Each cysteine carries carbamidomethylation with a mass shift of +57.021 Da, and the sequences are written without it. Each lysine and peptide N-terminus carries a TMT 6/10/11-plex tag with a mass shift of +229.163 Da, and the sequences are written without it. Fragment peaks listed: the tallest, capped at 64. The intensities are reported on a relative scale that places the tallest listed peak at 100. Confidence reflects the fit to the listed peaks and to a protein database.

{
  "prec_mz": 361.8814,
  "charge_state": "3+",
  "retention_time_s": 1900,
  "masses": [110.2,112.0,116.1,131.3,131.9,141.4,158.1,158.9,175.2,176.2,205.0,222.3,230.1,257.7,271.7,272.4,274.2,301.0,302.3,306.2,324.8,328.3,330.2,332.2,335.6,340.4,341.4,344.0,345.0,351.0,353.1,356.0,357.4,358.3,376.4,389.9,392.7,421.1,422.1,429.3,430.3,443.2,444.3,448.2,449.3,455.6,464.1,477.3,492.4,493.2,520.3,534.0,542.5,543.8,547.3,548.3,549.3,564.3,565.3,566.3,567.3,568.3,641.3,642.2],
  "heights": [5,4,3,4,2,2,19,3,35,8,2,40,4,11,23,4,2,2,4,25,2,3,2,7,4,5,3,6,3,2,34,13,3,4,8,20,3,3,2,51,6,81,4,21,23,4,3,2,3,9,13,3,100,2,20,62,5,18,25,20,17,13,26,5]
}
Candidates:
* QALVHMR 0.99
Theoretical neutral mass: 1082.6222 Da
Matched intensity: 53%
Cleavages seen: 6 of 6
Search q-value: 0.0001
From protein: HECT domain E3 ubiquitin protein ligase 4 (Hectd4, E9Q2E4)
Organism: Mus musculus
Marked peaks: 110.2 imm. H | 158.1 y1-NH3 | 175.2 y1 | 222.3 y3^2+ | 271.7 y4^2+ | 306.2 y2 | 328.3 y5^2+ | 356.0 prec-H2O^3+ | 358.3 b1 | 389.9 b5^2+ | 429.3 b2 | 430.3 b2 13C | 443.2 y3 | 444.3 y3 13C | 542.5 b3 or y4 | 641.3 b4 | 642.2 b4 13C

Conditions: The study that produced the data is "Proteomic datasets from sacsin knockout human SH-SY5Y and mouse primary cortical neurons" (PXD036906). Sample species: Mus musculus. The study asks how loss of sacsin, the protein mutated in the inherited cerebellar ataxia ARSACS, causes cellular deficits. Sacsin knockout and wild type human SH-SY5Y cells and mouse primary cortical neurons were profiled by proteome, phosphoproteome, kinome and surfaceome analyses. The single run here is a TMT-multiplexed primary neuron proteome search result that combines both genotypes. The peptides result from digestion with trypsin. Fragmentation type: CID. Fragments were measured at unit resolution, so match them within 0.5 m/z.